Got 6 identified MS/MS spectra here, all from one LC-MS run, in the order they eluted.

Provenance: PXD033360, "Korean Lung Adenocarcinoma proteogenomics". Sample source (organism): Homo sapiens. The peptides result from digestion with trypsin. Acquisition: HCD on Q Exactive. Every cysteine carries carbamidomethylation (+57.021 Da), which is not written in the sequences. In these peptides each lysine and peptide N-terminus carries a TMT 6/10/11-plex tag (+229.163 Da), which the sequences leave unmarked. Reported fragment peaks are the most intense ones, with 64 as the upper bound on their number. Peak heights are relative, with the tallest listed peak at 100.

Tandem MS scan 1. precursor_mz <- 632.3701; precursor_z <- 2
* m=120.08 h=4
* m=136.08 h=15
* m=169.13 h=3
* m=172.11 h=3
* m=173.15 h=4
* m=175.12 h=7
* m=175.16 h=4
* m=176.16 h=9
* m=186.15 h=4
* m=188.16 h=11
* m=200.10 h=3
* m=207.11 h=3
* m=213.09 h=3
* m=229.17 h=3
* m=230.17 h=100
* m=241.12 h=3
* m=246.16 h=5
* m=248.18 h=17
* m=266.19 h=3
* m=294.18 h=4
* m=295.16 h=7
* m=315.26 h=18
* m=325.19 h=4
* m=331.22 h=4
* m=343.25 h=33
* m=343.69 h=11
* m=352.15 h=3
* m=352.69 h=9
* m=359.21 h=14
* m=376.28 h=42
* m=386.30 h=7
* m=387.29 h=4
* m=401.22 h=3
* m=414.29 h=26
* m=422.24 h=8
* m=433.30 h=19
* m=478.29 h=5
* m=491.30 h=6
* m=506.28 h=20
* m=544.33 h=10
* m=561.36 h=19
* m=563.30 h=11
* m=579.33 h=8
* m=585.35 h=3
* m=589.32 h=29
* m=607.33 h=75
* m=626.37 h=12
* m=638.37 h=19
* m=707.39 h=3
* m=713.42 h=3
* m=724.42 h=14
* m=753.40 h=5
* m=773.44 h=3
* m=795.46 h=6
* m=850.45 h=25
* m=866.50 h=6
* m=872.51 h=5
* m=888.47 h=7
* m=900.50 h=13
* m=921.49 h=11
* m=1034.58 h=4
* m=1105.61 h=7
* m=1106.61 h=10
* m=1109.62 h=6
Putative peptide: LAPDFDK
Confidence: 0.99
PTMs: only the fixed ones
Molecular formula: C53[13C]8H96N10[15N]2O16
Explained intensity: 41%
Protein's organism: Homo sapiens
Neutral mass: 1262.726 Da
Peak identities:
* m=120.08 h=4 [F immonium]
* m=136.08 h=15 [?]
* m=169.13 h=3 [?]
* m=172.11 h=3 [?]
* m=173.15 h=4 [?]
* m=175.12 h=7 [?]
* m=175.16 h=4 [?]
* m=176.16 h=9 [?]
* m=186.15 h=4 [?]
* m=188.16 h=11 [?]
* m=200.10 h=3 [?]
* m=207.11 h=3 [?]
* m=213.09 h=3 [?]
* m=229.17 h=3 [?]
* m=230.17 h=100 [cleaved tag]
* m=241.12 h=3 [?]
* m=246.16 h=5 [?]
* m=248.18 h=17 [?]
* m=266.19 h=3 [?]
* m=294.18 h=4 [?]
* m=295.16 h=7 [?]
* m=315.26 h=18 [a1]
* m=325.19 h=4 [?]
* m=331.22 h=4 [?]
* m=343.25 h=33 [b1]
* m=343.69 h=11 [?]
* m=352.15 h=3 [?]
* m=352.69 h=9 [?]
* m=359.21 h=14 [?]
* m=376.28 h=42 [y1]
* m=386.30 h=7 [a2]
* m=387.29 h=4 [?]
* m=401.22 h=3 [?]
* m=414.29 h=26 [b2]
* m=422.24 h=8 [?]
* m=433.30 h=19 [?]
* m=478.29 h=5 [?]
* m=491.30 h=6 [y2]
* m=506.28 h=20 [?]
* m=544.33 h=10 [?]
* m=561.36 h=19 [?]
* m=563.30 h=11 [?]
* m=579.33 h=8 [?]
* m=585.35 h=3 [?]
* m=589.32 h=29 [?]
* m=607.33 h=75 [?]
* m=626.37 h=12 [b4]
* m=638.37 h=19 [y3]
* m=707.39 h=3 [?]
* m=713.42 h=3 [?]
* m=724.42 h=14 [?]
* m=753.40 h=5 [y4]
* m=773.44 h=3 [b5]
* m=795.46 h=6 [?]
* m=850.45 h=25 [y5]
* m=866.50 h=6 [?]
* m=872.51 h=5 [?]
* m=888.47 h=7 [b6]
* m=900.50 h=13 [?]
* m=921.49 h=11 [y6]
* m=1034.58 h=4 [?]
* m=1105.61 h=7 [?]
* m=1106.61 h=10 [?]
* m=1109.62 h=6 [?]

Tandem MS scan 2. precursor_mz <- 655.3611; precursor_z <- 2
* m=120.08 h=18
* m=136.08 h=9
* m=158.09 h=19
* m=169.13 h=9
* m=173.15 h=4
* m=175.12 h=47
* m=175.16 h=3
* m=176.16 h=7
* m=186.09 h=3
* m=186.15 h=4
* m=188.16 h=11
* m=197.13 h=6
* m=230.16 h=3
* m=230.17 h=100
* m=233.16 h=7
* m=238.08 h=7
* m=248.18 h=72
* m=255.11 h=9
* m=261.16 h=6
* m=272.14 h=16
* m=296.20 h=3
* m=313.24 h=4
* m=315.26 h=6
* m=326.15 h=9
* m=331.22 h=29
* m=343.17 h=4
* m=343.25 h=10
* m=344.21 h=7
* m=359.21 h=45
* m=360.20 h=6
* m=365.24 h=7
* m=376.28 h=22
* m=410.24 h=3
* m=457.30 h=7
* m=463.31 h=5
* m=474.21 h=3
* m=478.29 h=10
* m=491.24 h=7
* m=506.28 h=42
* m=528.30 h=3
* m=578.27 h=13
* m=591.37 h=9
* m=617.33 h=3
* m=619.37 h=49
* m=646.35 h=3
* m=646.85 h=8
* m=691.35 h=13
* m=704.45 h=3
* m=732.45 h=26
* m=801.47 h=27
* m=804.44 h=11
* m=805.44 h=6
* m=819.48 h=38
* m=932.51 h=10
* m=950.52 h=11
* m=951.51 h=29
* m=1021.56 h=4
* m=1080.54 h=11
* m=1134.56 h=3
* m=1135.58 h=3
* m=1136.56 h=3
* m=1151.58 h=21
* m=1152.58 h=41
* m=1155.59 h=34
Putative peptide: EFLLSMANR
Confidence: 0.99
PTMs: only the fixed ones
Molecular formula: C55[13C]4H97N14[15N]O16S
Explained intensity: 63%
Protein's organism: Homo sapiens
Neutral mass: 1308.708 Da
Peak identities:
* m=120.08 h=18 [F immonium]
* m=136.08 h=9 [?]
* m=158.09 h=19 [y1-NH3]
* m=169.13 h=9 [?]
* m=173.15 h=4 [?]
* m=175.12 h=47 [y1]
* m=175.16 h=3 [?]
* m=176.16 h=7 [?]
* m=186.09 h=3 [internal-AN]
* m=186.15 h=4 [?]
* m=188.16 h=11 [?]
* m=197.13 h=6 [?]
* m=230.16 h=3 [?]
* m=230.17 h=100 [cleaved tag]
* m=233.16 h=7 [internal-FL-CO]
* m=238.08 h=7 [?]
* m=248.18 h=72 [?]
* m=255.11 h=9 [?]
* m=261.16 h=6 [internal-FL]
* m=272.14 h=16 [y2-NH3]
* m=296.20 h=3 [?]
* m=313.24 h=4 [?]
* m=315.26 h=6 [?]
* m=326.15 h=9 [?]
* m=331.22 h=29 [a1]
* m=343.17 h=4 [y3-NH3]
* m=343.25 h=10 [?]
* m=344.21 h=7 [?]
* m=359.21 h=45 [b1]
* m=360.20 h=6 [y3]
* m=365.24 h=7 [?]
* m=376.28 h=22 [?]
* m=410.24 h=3 [?]
* m=457.30 h=7 [?]
* m=463.31 h=5 [?]
* m=474.21 h=3 [y4-NH3]
* m=478.29 h=10 [a2]
* m=491.24 h=7 [y4]
* m=506.28 h=42 [b2]
* m=528.30 h=3 [?]
* m=578.27 h=13 [y5]
* m=591.37 h=9 [a3]
* m=617.33 h=3 [?]
* m=619.37 h=49 [b3]
* m=646.35 h=3 [p-H2O^2]
* m=646.85 h=8 [p-NH3^2]
* m=691.35 h=13 [y6]
* m=704.45 h=3 [a4]
* m=732.45 h=26 [b4]
* m=801.47 h=27 [b5-H2O]
* m=804.44 h=11 [y7]
* m=805.44 h=6 [?]
* m=819.48 h=38 [b5]
* m=932.51 h=10 [b6-H2O]
* m=950.52 h=11 [b6]
* m=951.51 h=29 [y8]
* m=1021.56 h=4 [b7]
* m=1080.54 h=11 [?]
* m=1134.56 h=3 [?]
* m=1135.58 h=3 [?]
* m=1136.56 h=3 [?]
* m=1151.58 h=21 [?]
* m=1152.58 h=41 [?]
* m=1155.59 h=34 [?]

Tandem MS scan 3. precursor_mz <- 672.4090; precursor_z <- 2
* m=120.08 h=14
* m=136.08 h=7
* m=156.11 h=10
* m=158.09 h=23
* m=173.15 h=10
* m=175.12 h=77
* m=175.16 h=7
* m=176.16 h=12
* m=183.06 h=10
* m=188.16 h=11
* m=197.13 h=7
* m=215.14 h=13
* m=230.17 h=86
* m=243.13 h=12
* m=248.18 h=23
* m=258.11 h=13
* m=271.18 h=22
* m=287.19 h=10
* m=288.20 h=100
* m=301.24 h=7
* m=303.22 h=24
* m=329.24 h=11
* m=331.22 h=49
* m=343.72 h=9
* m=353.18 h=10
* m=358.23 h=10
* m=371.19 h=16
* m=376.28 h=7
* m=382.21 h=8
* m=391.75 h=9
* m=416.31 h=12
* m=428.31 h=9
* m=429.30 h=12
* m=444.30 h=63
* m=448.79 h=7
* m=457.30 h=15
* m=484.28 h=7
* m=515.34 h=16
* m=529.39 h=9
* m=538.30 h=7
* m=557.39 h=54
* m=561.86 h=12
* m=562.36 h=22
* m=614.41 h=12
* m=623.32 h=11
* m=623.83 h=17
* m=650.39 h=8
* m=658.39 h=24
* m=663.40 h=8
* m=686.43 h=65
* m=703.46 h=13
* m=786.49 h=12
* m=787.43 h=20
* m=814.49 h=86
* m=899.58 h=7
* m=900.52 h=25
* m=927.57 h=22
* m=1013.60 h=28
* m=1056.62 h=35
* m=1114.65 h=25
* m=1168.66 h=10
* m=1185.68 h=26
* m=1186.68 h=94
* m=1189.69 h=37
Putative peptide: TLIEQIELR
Confidence: 0.99
PTMs: only the fixed ones
Molecular formula: C57[13C]4H107N14[15N]O18
Explained intensity: 63%
Protein's organism: Homo sapiens
Neutral mass: 1342.803 Da
Peak identities:
* m=120.08 h=14 [?]
* m=136.08 h=7 [?]
* m=156.11 h=10 [?]
* m=158.09 h=23 [y1-NH3]
* m=173.15 h=10 [?]
* m=175.12 h=77 [y1]
* m=175.16 h=7 [?]
* m=176.16 h=12 [?]
* m=183.06 h=10 [?]
* m=188.16 h=11 [?]
* m=197.13 h=7 [?]
* m=215.14 h=13 [internal-IE-CO]
* m=230.17 h=86 [cleaved tag]
* m=243.13 h=12 [internal-IE]
* m=248.18 h=23 [?]
* m=258.11 h=13 [internal-EQ]
* m=271.18 h=22 [y2-NH3]
* m=287.19 h=10 [?]
* m=288.20 h=100 [y2]
* m=301.24 h=7 [?]
* m=303.22 h=24 [a1]
* m=329.24 h=11 [?]
* m=331.22 h=49 [b1]
* m=343.72 h=9 [?]
* m=353.18 h=10 [internal-IEQ-H2O]
* m=358.23 h=10 [?]
* m=371.19 h=16 [internal-IEQ]
* m=376.28 h=7 [?]
* m=382.21 h=8 [?]
* m=391.75 h=9 [?]
* m=416.31 h=12 [a2]
* m=428.31 h=9 [?]
* m=429.30 h=12 [?]
* m=444.30 h=63 [b2]
* m=448.79 h=7 [?]
* m=457.30 h=15 [?]
* m=484.28 h=7 [internal-LIEQ]
* m=515.34 h=16 [?]
* m=529.39 h=9 [a3]
* m=538.30 h=7 [?]
* m=557.39 h=54 [b3]
* m=561.86 h=12 [?]
* m=562.36 h=22 [?]
* m=614.41 h=12 [?]
* m=623.32 h=11 [?]
* m=623.83 h=17 [?]
* m=650.39 h=8 [?]
* m=658.39 h=24 [y5]
* m=663.40 h=8 [p-H2O^2]
* m=686.43 h=65 [b4]
* m=703.46 h=13 [?]
* m=786.49 h=12 [a5]
* m=787.43 h=20 [y6]
* m=814.49 h=86 [b5]
* m=899.58 h=7 [a6]
* m=900.52 h=25 [y7]
* m=927.57 h=22 [b6]
* m=1013.60 h=28 [y8]
* m=1056.62 h=35 [b7]
* m=1114.65 h=25 [?]
* m=1168.66 h=10 [?]
* m=1185.68 h=26 [?]
* m=1186.68 h=94 [?]
* m=1189.69 h=37 [?]

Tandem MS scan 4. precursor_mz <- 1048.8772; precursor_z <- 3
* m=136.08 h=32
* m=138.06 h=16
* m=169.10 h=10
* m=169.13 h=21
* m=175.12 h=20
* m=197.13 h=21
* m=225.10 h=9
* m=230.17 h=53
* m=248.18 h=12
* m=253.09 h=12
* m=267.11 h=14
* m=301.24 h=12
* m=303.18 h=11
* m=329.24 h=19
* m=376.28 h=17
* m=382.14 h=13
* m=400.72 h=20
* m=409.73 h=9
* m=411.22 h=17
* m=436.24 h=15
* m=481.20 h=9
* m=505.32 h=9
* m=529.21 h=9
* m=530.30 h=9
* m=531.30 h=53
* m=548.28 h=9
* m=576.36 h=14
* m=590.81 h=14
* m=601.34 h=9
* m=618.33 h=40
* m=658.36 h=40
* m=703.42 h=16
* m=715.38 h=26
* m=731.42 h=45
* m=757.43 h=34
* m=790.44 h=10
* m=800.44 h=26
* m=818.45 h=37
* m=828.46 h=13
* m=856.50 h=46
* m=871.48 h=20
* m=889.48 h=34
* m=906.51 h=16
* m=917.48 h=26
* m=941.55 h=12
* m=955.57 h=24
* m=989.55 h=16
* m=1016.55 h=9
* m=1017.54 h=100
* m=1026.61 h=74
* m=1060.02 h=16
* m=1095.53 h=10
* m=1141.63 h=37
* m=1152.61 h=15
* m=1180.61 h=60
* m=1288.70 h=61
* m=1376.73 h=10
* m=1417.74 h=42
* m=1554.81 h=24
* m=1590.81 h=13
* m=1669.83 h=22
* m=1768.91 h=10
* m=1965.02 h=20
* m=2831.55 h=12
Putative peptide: VSDSISAQYPVVDHEFDAVVVGAGGAGLR
Confidence: 0.99
PTMs: only the fixed ones
Molecular formula: C136[13C]4H219N36[15N]O45
Explained intensity: 82%
Protein's organism: Homo sapiens
Neutral mass: 3143.610 Da
Peak identities:
* m=136.08 h=32 [Y immonium]
* m=138.06 h=16 [?]
* m=169.10 h=10 [?]
* m=169.13 h=21 [internal-PV-CO]
* m=175.12 h=20 [y1]
* m=197.13 h=21 [internal-PV]
* m=225.10 h=9 [internal-DH-CO]
* m=230.17 h=53 [cleaved tag]
* m=248.18 h=12 [?]
* m=253.09 h=12 [internal-DH]
* m=267.11 h=14 [internal-HE]
* m=301.24 h=12 [a1]
* m=303.18 h=11 [?]
* m=329.24 h=19 [b1]
* m=376.28 h=17 [?]
* m=382.14 h=13 [internal-DHE]
* m=400.72 h=20 [?]
* m=409.73 h=9 [?]
* m=411.22 h=17 [internal-PVVD]
* m=436.24 h=15 [?]
* m=481.20 h=9 [internal-VDHE]
* m=505.32 h=9 [?]
* m=529.21 h=9 [internal-DHEF]
* m=530.30 h=9 [y6]
* m=531.30 h=53 [b3]
* m=548.28 h=9 [internal-PVVDH]
* m=576.36 h=14 [?]
* m=590.81 h=14 [?]
* m=601.34 h=9 [y7]
* m=618.33 h=40 [b4]
* m=658.36 h=40 [y8]
* m=703.42 h=16 [a5]
* m=715.38 h=26 [?]
* m=731.42 h=45 [b5]
* m=757.43 h=34 [y9]
* m=790.44 h=10 [?]
* m=800.44 h=26 [b6-H2O]
* m=818.45 h=37 [b6]
* m=828.46 h=13 [?]
* m=856.50 h=46 [y10]
* m=871.48 h=20 [b7-H2O]
* m=889.48 h=34 [b7]
* m=906.51 h=16 [?]
* m=917.48 h=26 [?]
* m=941.55 h=12 [?]
* m=955.57 h=24 [y11]
* m=989.55 h=16 [a8]
* m=1016.55 h=9 [?]
* m=1017.54 h=100 [b8]
* m=1026.61 h=74 [y12]
* m=1060.02 h=16 [b17^2]
* m=1095.53 h=10 [b18^2]
* m=1141.63 h=37 [y13]
* m=1152.61 h=15 [a9]
* m=1180.61 h=60 [b9]
* m=1288.70 h=61 [y14]
* m=1376.73 h=10 [b11]
* m=1417.74 h=42 [y15]
* m=1554.81 h=24 [y16]
* m=1590.81 h=13 [b13]
* m=1669.83 h=22 [y17]
* m=1768.91 h=10 [y18]
* m=1965.02 h=20 [y20]
* m=2831.55 h=12 [?]

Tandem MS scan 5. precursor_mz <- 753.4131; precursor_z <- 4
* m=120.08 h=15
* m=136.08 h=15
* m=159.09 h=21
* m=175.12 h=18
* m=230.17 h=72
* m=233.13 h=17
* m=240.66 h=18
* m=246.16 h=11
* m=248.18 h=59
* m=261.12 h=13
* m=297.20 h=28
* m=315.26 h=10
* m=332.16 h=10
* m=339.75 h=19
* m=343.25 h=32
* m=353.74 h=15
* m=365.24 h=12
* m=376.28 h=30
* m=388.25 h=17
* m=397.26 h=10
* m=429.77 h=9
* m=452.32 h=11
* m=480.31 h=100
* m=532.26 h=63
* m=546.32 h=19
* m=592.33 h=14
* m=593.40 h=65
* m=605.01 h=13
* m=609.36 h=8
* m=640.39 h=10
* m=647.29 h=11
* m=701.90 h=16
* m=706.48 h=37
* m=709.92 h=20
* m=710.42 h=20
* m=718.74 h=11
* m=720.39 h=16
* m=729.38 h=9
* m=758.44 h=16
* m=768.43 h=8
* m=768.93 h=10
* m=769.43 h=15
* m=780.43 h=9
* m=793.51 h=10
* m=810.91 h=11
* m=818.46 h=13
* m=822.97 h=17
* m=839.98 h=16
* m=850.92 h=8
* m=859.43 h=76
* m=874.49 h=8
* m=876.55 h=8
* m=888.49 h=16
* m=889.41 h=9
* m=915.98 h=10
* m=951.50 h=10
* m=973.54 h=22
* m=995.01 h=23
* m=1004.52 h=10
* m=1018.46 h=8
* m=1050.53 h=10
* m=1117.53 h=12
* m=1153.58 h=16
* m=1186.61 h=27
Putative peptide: IHLISTQSAIPYALRVELEDWNGR
Confidence: 0.99
PTMs: only the fixed ones
Molecular formula: C133[13C]4H217N36[15N]O39
Explained intensity: 64%
Protein's organism: Homo sapiens
Neutral mass: 3009.623 Da
Peak identities:
* m=120.08 h=15 [?]
* m=136.08 h=15 [Y immonium]
* m=159.09 h=21 [W immonium]
* m=175.12 h=18 [y1]
* m=230.17 h=72 [cleaved tag]
* m=233.13 h=17 [internal-PY-CO]
* m=240.66 h=18 [b2^2]
* m=246.16 h=11 [?]
* m=248.18 h=59 [?]
* m=261.12 h=13 [internal-PY]
* m=297.20 h=28 [b3^2]
* m=315.26 h=10 [a1]
* m=332.16 h=10 [internal-PYA]
* m=339.75 h=19 [?]
* m=343.25 h=32 [b1]
* m=353.74 h=15 [b4^2]
* m=365.24 h=12 [?]
* m=376.28 h=30 [?]
* m=388.25 h=17 [b5-H2O^2]
* m=397.26 h=10 [b5^2]
* m=429.77 h=9 [?]
* m=452.32 h=11 [a2]
* m=480.31 h=100 [b2]
* m=532.26 h=63 [y4]
* m=546.32 h=19 [b8-H2O^2]
* m=592.33 h=14 [?]
* m=593.40 h=65 [b3]
* m=605.01 h=13 [?]
* m=609.36 h=8 [?]
* m=640.39 h=10 [?]
* m=647.29 h=11 [y5]
* m=701.90 h=16 [?]
* m=706.48 h=37 [b4]
* m=709.92 h=20 [?]
* m=710.42 h=20 [?]
* m=718.74 h=11 [?]
* m=720.39 h=16 [?]
* m=729.38 h=9 [y12^2]
* m=758.44 h=16 [?]
* m=768.43 h=8 [?]
* m=768.93 h=10 [b12-NH3^2]
* m=769.43 h=15 [b12-NH3^2+i]
* m=780.43 h=9 [?]
* m=793.51 h=10 [b5]
* m=810.91 h=11 [y13^2]
* m=818.46 h=13 [?]
* m=822.97 h=17 [?]
* m=839.98 h=16 [?]
* m=850.92 h=8 [y14-NH3^2]
* m=859.43 h=76 [y14^2]
* m=874.49 h=8 [?]
* m=876.55 h=8 [b6-H2O]
* m=888.49 h=16 [?]
* m=889.41 h=9 [y7]
* m=915.98 h=10 [y15^2]
* m=951.50 h=10 [y16^2]
* m=973.54 h=22 [?]
* m=995.01 h=23 [y17^2]
* m=1004.52 h=10 [?]
* m=1018.46 h=8 [y8]
* m=1050.53 h=10 [y18-NH3^2]
* m=1117.53 h=12 [y9]
* m=1153.58 h=16 [?]
* m=1186.61 h=27 [?]

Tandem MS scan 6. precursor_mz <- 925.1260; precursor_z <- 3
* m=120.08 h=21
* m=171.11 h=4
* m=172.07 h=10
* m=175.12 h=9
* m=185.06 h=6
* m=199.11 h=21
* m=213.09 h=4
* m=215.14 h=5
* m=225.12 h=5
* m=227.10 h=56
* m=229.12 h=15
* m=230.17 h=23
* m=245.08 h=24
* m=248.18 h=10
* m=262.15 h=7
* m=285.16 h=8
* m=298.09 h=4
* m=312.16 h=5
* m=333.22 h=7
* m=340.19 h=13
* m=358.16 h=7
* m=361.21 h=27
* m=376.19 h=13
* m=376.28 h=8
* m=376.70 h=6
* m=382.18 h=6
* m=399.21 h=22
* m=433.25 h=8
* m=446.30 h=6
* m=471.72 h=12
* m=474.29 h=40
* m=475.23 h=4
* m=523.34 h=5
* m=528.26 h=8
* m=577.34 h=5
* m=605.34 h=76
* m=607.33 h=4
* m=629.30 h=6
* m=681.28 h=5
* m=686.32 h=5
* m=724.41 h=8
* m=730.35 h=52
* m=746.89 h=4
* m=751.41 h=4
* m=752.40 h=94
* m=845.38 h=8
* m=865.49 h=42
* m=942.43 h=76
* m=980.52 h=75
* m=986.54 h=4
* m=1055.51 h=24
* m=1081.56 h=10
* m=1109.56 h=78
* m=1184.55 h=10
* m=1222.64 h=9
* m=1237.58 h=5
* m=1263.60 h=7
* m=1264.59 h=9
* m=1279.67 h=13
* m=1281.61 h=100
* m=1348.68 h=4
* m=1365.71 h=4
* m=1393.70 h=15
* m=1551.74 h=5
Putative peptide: MIMFLDELGNVPELPDTTEHSR
Confidence: 0.99
PTMs: only the fixed ones
Molecular formula: C118[13C]4H194N29[15N]O39S2
Explained intensity: 92%
Protein's organism: Homo sapiens
Neutral mass: 2772.356 Da
Peak identities:
* m=120.08 h=21 [F immonium]
* m=171.11 h=4 [internal-LG]
* m=172.07 h=10 [internal-GN]
* m=175.12 h=9 [y1]
* m=185.06 h=6 [?]
* m=199.11 h=21 [internal-PE-CO]
* m=213.09 h=4 [internal-PD]
* m=215.14 h=5 [?]
* m=225.12 h=5 [?]
* m=227.10 h=56 [internal-PE]
* m=229.12 h=15 [internal-LD]
* m=230.17 h=23 [cleaved tag]
* m=245.08 h=24 [internal-DE]
* m=248.18 h=10 [?]
* m=262.15 h=7 [y2]
* m=285.16 h=8 [internal-LGN]
* m=298.09 h=4 [?]
* m=312.16 h=5 [?]
* m=333.22 h=7 [a1]
* m=340.19 h=13 [internal-PEL]
* m=358.16 h=7 [internal-LDE]
* m=361.21 h=27 [b1]
* m=376.19 h=13 [internal-FLD]
* m=376.28 h=8 [?]
* m=376.70 h=6 [?]
* m=382.18 h=6 [y3-NH3]
* m=399.21 h=22 [y3]
* m=433.25 h=8 [?]
* m=446.30 h=6 [a2]
* m=471.72 h=12 [y8^2]
* m=474.29 h=40 [b2]
* m=475.23 h=4 [?]
* m=523.34 h=5 [?]
* m=528.26 h=8 [y4]
* m=577.34 h=5 [a3]
* m=605.34 h=76 [b3]
* m=607.33 h=4 [?]
* m=629.30 h=6 [y5]
* m=681.28 h=5 [internal-PDTTEH]
* m=686.32 h=5 [?]
* m=724.41 h=8 [a4]
* m=730.35 h=52 [y6]
* m=746.89 h=4 [?]
* m=751.41 h=4 [?]
* m=752.40 h=94 [b4]
* m=845.38 h=8 [y7]
* m=865.49 h=42 [b5]
* m=942.43 h=76 [y8]
* m=980.52 h=75 [b6]
* m=986.54 h=4 [?]
* m=1055.51 h=24 [y9]
* m=1081.56 h=10 [a7]
* m=1109.56 h=78 [b7]
* m=1184.55 h=10 [y10]
* m=1222.64 h=9 [b8]
* m=1237.58 h=5 [?]
* m=1263.60 h=7 [y11-H2O]
* m=1264.59 h=9 [y11-NH3]
* m=1279.67 h=13 [b9]
* m=1281.61 h=100 [y11]
* m=1348.68 h=4 [?]
* m=1365.71 h=4 [a10]
* m=1393.70 h=15 [b10]
* m=1551.74 h=5 [y14]